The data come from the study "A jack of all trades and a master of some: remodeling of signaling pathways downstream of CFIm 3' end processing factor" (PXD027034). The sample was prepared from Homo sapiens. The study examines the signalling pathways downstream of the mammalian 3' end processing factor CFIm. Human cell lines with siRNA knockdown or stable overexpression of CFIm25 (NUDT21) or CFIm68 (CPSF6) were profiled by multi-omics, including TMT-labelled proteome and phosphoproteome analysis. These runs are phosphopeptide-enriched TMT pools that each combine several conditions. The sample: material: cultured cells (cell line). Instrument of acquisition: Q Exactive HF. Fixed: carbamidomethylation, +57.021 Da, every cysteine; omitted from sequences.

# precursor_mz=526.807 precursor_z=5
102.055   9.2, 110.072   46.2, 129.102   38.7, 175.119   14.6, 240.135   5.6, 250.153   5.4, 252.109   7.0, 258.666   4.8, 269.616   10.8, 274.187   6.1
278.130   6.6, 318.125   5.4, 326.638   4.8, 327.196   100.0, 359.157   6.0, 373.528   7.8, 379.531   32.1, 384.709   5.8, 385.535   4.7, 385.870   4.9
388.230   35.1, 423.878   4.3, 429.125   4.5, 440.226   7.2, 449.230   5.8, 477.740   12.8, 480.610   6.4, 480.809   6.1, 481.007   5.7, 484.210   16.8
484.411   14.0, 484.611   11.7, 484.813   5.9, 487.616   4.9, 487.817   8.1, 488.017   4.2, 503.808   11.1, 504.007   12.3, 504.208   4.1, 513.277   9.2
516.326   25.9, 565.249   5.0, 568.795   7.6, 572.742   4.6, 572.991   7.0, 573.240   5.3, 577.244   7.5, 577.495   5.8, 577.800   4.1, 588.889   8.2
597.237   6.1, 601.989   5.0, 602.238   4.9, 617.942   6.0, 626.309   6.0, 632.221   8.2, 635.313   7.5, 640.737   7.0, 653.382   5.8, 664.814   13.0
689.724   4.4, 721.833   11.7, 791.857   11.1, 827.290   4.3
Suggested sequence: KDDSHS[Phospho]AEDS[Phospho]EDEKEDHKNVR
Confidence: 0.50
Runners-up: KDDS[Phospho]HSAEDS[Phospho]EDEKEDHKNVR, 0.40
The site of the modification is ambiguous.
What each peak is (top candidate): 102.06 (imm(E)) | 110.07 (imm(H)) | 175.12 (y1) | 250.15 (y4-NH3 2+) | 258.67 (y4 2+) | 274.19 (y2) | 326.64 (b6-H3PO4 2+) | 327.20 (y5 2+) | 359.16 (b3) | 384.71 (y6 2+) | 385.54 (y9 3+) | 385.87 (y9 3+ 13C) | 388.23 (y3) | 423.88 (y10 3+) | 440.23 (y7-H2O 2+) | 449.23 (y7 2+) | 513.28 (y8 2+) | 516.33 (y4) | 568.80 (y9-H2O 2+) | 577.80 (y9 2+) | 626.31 (y10-H2O 2+) | 635.31 (y10 2+) | 653.38 (y5) | 689.72 (b12-H3PO4 2+) | 791.86 (y13-H3PO4 2+)